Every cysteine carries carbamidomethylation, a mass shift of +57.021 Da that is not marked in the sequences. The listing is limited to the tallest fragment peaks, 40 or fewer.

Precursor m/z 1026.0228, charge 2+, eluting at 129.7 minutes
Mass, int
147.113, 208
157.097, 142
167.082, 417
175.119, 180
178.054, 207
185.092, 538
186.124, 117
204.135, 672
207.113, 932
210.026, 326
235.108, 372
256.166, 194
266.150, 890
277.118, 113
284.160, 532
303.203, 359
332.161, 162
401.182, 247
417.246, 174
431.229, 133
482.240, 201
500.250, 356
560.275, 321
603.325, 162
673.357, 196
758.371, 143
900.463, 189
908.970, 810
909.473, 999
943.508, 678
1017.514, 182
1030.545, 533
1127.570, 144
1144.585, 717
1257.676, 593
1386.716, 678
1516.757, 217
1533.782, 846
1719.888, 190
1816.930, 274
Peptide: SFPSVFELNSPSRWNVGK
Probability: 99%
Modifications: none; Chemical formula: C94H139N25O27; Calculated mass: 2050.0272 Da; Backbone bonds with an ion: 13 of 17; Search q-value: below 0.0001; Order not shown by the fragments: S1-F2, S4-V5, P11-R13
Matched peaks: 909.47 -> y16++ 13C | 207.11 -> a2 | 266.15 -> internal PSV-H2O | 1533.78 -> y13 | 908.97 -> y16++ | 1144.59 -> y10 | 943.51 -> y8 | 1386.72 -> y12 | 204.14 -> y2 | 1257.68 -> y11 | 185.09 -> internal PS | 1030.55 -> y9 | 284.16 -> internal PSV | 167.08 -> internal PS-H2O | 235.11 -> b2 | 303.20 -> y3 | 500.25 -> b5-H2O | 560.28 -> internal PSVFE | 1816.93 -> y16 | 401.18 -> b4-H2O | 1516.76 -> y13-NH3 | 147.11 -> y1 | 673.36 -> internal PSVFEL | 1719.89 -> y15 | 900.46 -> y16-NH3++ | 1017.51 -> prec-NH3++ | 417.25 -> y4 | 603.33 -> y5 | 332.16 -> b3 | 1127.57 -> y10-NH3 | 157.10 -> internal VG | 431.23 -> internal FPSV | 186.12 -> y2-H2O | 277.12 -> internal FE

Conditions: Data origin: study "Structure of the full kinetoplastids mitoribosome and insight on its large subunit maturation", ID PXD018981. Species in the dataset: Leishmania tarentolae and Trypanosoma cruzi cruzi. Proteins were cut into peptides with trypsin. The measurements used Q Exactive as the mass spectrometer and HCD for fragmentation.